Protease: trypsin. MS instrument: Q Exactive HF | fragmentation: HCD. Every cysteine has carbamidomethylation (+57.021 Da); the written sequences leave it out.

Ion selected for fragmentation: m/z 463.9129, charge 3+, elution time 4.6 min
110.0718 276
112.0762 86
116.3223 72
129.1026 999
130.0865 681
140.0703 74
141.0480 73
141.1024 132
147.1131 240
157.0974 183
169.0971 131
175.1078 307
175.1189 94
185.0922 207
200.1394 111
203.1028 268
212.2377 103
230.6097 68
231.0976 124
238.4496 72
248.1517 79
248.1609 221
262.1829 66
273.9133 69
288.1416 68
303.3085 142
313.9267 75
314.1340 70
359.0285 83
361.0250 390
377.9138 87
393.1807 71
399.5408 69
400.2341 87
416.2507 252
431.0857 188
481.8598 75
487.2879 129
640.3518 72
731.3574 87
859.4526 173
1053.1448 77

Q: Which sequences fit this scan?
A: {"TTEAKKEDAPATK": "99%"}

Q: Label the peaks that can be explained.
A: 129.1026 -> y1-H2O; 130.0865 -> y1-NH3; 147.1131 -> y1; 175.1078 -> a2; 185.0922 -> b2-H2O; 203.1028 -> b2; 248.1609 -> y2; 314.1340 -> b3-H2O; 416.2507 -> y4; 487.2879 -> y5; 731.3574 -> y7; 859.4526 -> y8

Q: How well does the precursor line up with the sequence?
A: The theoretical value, m/z 463.9122, yields a relative error of +1.5 ppm.

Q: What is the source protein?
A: Nuclear pore complex protein Nup153 (Nup153, E9Q3G8), residues 1056 to 1068.

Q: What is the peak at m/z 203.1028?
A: That's b2 at m/z 203.1028, in other words the first 2 residues (TT), charge 1+.

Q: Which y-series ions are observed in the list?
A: y1, y2, y4, y5, y7 and y8.